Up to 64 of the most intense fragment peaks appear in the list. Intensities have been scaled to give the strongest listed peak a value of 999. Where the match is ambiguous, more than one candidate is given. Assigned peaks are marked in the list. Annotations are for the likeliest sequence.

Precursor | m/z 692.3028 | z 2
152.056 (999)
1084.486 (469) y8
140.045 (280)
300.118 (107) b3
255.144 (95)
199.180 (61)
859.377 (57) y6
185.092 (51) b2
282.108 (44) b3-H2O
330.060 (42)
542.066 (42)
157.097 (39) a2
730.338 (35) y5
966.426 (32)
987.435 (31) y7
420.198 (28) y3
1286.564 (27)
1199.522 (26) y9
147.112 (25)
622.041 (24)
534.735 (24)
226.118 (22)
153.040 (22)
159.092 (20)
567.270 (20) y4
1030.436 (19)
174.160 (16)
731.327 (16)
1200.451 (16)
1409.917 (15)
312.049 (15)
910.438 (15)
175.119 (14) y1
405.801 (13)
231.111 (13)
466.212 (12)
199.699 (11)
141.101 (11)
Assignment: PSDPQEYFNMR
Probability correct: 0.99
Other contenders: -
Modifications: none
Matched intensity: 33%
Backbone bonds with an ion: 8 of 10
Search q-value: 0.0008
Precursor neutral mass: 1382.591 Da
Residues the ladder does not order: P1-S2, N9-M10

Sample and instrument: The sample was obtained from Caenorhabditis elegans. Conditions of this sample: material: whole worm lysate, RNA bait pulldown; time: gravid adult; medium: NGM plates with E. coli HB101. The peptides result from digestion with trypsin. The measurements were made on Q Exactive. The software merged each recognised isotope cluster into one peak at charge 1.